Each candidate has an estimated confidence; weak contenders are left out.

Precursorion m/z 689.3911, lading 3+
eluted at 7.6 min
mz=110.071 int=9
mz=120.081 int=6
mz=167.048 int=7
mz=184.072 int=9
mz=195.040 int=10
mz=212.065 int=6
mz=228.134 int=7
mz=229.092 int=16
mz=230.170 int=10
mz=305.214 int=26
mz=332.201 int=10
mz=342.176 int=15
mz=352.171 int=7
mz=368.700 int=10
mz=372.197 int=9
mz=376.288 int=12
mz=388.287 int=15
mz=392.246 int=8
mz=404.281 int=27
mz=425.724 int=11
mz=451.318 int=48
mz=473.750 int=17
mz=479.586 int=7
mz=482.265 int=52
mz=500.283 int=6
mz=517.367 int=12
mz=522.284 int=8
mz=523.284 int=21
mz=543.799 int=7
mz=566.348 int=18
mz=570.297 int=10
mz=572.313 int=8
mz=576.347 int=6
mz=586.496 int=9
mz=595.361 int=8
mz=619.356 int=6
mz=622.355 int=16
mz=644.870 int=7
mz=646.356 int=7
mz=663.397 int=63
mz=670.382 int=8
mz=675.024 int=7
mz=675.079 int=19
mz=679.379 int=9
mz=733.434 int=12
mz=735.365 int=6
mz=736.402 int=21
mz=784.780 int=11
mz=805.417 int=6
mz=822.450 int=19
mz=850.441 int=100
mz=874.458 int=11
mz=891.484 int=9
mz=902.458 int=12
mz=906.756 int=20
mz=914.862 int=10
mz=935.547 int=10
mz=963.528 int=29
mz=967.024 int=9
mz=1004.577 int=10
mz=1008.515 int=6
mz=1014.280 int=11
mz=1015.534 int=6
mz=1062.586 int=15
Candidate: (tmtpro)-SMVGGNLVINNPDK(tmtpro) - 99%
Mass error: +1.3 ppm | Backbone bonds with an ion: 12 of 13 | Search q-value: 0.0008 | Measured neutral mass: 2065.151 Da | Peptide ends: one end was not made by the enzyme
Matched peaks:
mz=110.071 int=9 unknown
mz=120.081 int=6 unknown
mz=167.048 int=7 unknown
mz=184.072 int=9 unknown
mz=195.040 int=10 unknown
mz=212.065 int=6 unknown
mz=228.134 int=7 internal NL
mz=229.092 int=16 internal NN
mz=230.170 int=10 unknown
mz=305.214 int=26 intact tag
mz=332.201 int=10 y3^2
mz=342.176 int=15 internal INN
mz=352.171 int=7 unknown
mz=368.700 int=10 unknown
mz=372.197 int=9 unknown
mz=376.288 int=12 unknown
mz=388.287 int=15 unknown
mz=392.246 int=8 b1
mz=404.281 int=27 unknown
mz=425.724 int=11 unknown
mz=451.318 int=48 y1
mz=473.750 int=17 unknown
mz=479.586 int=7 unknown
mz=482.265 int=52 unknown
mz=500.283 int=6 unknown
mz=517.367 int=12 unknown
mz=522.284 int=8 unknown
mz=523.284 int=21 b2
mz=543.799 int=7 y7-17^2
mz=566.348 int=18 y2
mz=570.297 int=10 unknown
mz=572.313 int=8 unknown
mz=576.347 int=6 unknown
mz=586.496 int=9 unknown
mz=595.361 int=8 unknown
mz=619.356 int=6 unknown
mz=622.355 int=16 b3
mz=644.870 int=7 unknown
mz=646.356 int=7 unknown
mz=663.397 int=63 y3
mz=670.382 int=8 unknown
mz=675.024 int=7 unknown
mz=675.079 int=19 unknown
mz=679.379 int=9 b4
mz=733.434 int=12 unknown
mz=735.365 int=6 unknown
mz=736.402 int=21 b5
mz=784.780 int=11 unknown
mz=805.417 int=6 unknown
mz=822.450 int=19 a6
mz=850.441 int=100 b6
mz=874.458 int=11 y5-17
mz=891.484 int=9 y5
mz=902.458 int=12 unknown
mz=906.756 int=20 unknown
mz=914.862 int=10 unknown
mz=935.547 int=10 unknown
mz=963.528 int=29 b7
mz=967.024 int=9 unknown
mz=1004.577 int=10 y6
mz=1008.515 int=6 unknown
mz=1014.280 int=11 unknown
mz=1015.534 int=6 unknown
mz=1062.586 int=15 b8

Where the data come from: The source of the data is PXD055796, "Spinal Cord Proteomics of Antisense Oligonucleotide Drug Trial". Source organism: Homo sapiens. Enzymatic digestion was performed using trypsin. Fragmentation by HCD; spectra measured on Orbitrap Astral.